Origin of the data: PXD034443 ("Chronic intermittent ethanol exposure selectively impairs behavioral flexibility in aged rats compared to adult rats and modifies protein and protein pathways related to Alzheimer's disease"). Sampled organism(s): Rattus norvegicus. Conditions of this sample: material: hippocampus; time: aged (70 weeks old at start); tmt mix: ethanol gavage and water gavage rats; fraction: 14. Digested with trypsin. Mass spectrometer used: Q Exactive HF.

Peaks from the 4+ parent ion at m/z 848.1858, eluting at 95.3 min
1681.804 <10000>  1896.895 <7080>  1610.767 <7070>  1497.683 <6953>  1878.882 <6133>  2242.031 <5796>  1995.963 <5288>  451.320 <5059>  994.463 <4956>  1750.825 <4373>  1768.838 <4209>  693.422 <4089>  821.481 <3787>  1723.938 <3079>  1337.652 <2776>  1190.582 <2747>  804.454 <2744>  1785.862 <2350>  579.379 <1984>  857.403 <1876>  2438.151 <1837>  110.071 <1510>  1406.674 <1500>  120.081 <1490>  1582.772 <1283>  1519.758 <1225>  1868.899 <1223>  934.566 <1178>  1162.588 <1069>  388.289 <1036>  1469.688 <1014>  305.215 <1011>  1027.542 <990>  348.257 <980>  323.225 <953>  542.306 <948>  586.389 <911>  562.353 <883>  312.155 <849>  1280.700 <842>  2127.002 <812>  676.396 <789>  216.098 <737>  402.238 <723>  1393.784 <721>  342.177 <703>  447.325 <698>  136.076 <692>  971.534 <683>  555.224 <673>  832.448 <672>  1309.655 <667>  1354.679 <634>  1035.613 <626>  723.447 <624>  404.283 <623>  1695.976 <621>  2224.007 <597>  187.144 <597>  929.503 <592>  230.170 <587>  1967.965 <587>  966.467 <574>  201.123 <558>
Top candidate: (tmtpro)-EMYEHPVFC(cam)LASQVMDLTIQNQK(tmtpro)
ID confidence: 0.99
Modifications: a TMTpro tag on the N-terminus, carbamidomethylation on C9 and a TMTpro tag on K23
Molecular formula: C137[13C]14H239N33[15N]4O44S3
Bond coverage: 18 of 22
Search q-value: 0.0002
Protein match: Calcium dependent secretion activator (Cadps, A0A8I6B2G7)
Location: 863-885
Precursor neutral mass: 3388.714 Da
Order taken from the database: E1-E4, P6-V7
Annotation:
- 110.071: immonium H
- 120.081: immonium F
- 136.076: immonium Y
- 216.098: int SQ
- 305.215: whole tag
- 451.320: y_1
- 562.353: y_2-NH3
- 579.379: y_2
- 676.396: y_3-NH3
- 693.422: y_3
- 804.454: y_4-NH3
- 821.481: y_4
- 857.403: b_4
- 934.566: y_5
- 966.467: a_5
- 994.463: b_5
- 1035.613: y_6
- 1162.588: a_7
- 1190.582: b_7
- 1309.655: a_8
- 1337.652: b_8
- 1469.688: a_9
- 1497.683: b_9
- 1582.772: a_10
- 1610.767: b_10
- 1681.804: b_11
- 1750.825: b_12-H2O
- 1768.838: b_12
- 1868.899: a_13
- 1878.882: b_13-H2O
- 1896.895: b_13
- 1967.965: a_14
- 1995.963: b_14
- 2127.002: b_15
- 2224.007: b_16-H2O
- 2242.031: b_16
- 2438.151: b_18-H2O